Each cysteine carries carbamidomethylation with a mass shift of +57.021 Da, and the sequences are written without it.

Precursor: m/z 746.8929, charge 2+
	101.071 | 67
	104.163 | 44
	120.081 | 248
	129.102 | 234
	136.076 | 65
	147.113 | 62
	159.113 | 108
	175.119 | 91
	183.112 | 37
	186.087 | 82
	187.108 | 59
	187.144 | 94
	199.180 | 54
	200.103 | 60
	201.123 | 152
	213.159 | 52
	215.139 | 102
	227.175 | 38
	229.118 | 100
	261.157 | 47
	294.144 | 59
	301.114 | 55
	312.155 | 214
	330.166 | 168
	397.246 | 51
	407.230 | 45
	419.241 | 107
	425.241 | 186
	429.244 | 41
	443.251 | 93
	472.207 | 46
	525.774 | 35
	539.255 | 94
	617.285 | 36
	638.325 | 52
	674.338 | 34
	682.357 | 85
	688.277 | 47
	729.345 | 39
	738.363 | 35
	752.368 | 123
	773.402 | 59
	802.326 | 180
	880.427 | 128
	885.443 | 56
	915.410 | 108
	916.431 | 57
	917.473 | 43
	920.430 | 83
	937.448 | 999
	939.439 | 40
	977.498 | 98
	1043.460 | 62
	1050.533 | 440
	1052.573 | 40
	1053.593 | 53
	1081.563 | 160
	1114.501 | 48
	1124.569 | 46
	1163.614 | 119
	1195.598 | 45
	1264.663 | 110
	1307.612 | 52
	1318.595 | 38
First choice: EVTLLGQNVNSYR
Certainty: 99%
Theoretical neutral mass: 1491.7682 Da; Error: +2.1 ppm; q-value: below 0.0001; Precursor neutral mass: 1491.771 Da; Residues the ladder does not order: E1-V2, N10-Y12
Peaks accounted for:
- imm(Q), 101.071
- imm(Y), 136.076
- y1, 175.119
- internal GQ, 186.087
- internal TL-CO, 187.144
- internal LL-CO, 199.180
- a2, 201.123
- internal TL, 215.139
- internal LL, 227.175
- b2, 229.118
- b3-H2O, 312.155
- b3, 330.166
- b4-H2O, 425.241
- b4, 443.251
- y9 2+, 525.774
- y4, 539.255
- y5, 638.325
- y6, 752.368
- y7, 880.427
- y8-NH3, 920.430
- y8, 937.448
- y9, 1050.533
- y10, 1163.614
- y11, 1264.663
Looks chimeric with: KLTDSEVFGFAQINSEHCR, charge 3, m/z 746.69; its peaks: y3 472.207, b6 674.338, b7 773.402, y6 802.326, y7 915.410, b9 977.498, y9 1114.501, b10 1124.569, b11 1195.598, y11 1318.595

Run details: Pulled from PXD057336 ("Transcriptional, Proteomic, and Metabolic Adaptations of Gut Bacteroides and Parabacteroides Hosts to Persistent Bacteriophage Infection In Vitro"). Proteins were proteolysed with trypsin. Acquired on Orbitrap Exploris 480 with HCD.